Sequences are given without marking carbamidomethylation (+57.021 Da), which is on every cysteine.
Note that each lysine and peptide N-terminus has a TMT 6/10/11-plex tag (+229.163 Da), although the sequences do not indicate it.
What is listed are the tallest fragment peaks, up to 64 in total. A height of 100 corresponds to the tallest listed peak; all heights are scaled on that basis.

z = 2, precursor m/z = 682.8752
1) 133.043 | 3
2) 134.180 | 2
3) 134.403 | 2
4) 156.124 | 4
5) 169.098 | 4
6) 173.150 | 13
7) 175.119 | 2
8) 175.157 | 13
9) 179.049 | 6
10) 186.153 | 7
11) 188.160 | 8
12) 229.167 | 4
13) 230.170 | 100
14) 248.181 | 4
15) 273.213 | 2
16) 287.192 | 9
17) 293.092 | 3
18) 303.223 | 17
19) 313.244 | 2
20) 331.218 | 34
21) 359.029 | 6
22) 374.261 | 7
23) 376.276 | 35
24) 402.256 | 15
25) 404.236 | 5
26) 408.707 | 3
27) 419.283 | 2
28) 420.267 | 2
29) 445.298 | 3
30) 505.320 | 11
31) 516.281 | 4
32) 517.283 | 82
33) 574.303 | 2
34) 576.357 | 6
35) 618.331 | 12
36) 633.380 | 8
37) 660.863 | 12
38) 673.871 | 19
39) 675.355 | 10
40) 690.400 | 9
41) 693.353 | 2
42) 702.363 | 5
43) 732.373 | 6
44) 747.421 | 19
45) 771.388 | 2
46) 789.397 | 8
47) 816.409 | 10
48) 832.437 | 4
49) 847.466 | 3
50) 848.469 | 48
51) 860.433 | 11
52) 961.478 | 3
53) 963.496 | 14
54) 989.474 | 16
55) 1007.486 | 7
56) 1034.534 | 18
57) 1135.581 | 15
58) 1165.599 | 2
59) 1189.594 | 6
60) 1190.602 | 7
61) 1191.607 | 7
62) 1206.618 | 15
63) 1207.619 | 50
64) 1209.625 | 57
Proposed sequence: TADTGGGAEK 0.99
PTMs: only the fixed ones
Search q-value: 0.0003
Protein's organism: Oreochromis niloticus
Neutral mass: 1363.736 Da
Residues the ladder does not order: none
Fragment annotation: 230.170: whole tag, 517.283: b3, 848.469: y7, 376.276: y1, 331.218: b1, 747.421: y6, 673.871: parent-H2O++, 1034.534: y9, 303.223: a1, 989.474: b9, 402.256: b2, 963.496: y8, 618.331: b4, 505.320: y2, 860.433: b8, 675.355: b5, 690.400: y5, 789.397: b7, 633.380: y4, 374.261: a2, 732.373: b6, 576.357: y3, 832.437: a8, 961.478: a9, 771.388: b7-H2O

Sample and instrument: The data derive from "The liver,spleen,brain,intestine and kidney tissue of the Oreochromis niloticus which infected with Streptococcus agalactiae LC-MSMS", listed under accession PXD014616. The sample comes from Oreochromis niloticus niloticus. Cleaved with trypsin. The measurements used Q Exactive as the mass spectrometer and HCD for fragmentation.